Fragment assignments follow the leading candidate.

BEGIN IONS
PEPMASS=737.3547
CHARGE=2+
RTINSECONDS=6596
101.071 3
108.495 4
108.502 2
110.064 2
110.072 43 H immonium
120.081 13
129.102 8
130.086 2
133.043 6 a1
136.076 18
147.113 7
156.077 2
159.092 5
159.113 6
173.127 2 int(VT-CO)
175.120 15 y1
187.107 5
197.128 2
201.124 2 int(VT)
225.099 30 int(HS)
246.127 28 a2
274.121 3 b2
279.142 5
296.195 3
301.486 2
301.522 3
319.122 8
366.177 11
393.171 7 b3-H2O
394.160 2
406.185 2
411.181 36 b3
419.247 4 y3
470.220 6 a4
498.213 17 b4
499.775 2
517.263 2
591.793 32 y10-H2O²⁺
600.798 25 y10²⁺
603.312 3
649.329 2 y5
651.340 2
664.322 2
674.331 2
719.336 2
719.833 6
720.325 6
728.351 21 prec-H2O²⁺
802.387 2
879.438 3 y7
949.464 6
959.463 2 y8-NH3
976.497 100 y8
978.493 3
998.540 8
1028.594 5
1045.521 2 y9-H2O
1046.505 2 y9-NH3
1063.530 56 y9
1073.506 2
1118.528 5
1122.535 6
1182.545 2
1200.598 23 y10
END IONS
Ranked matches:
  C(cam)IHSPMVTELMR (prob. 99%)
Molecular formula: C61H104N18O18S3 | Monoisotopic mass: 1472.6938 Da | Precursor mass error: +0.7 ppm | Explained intensity: 72% | Backbone bonds with an ion: 7 of 11 | Species: Gallus gallus | Termini: one end was not made by the enzyme

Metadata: Experimental condition: organism: Gallus gallus; fraction: high-pH fraction 7. The proteins had been digested by trypsin. Instrument: Q Exactive, HCD.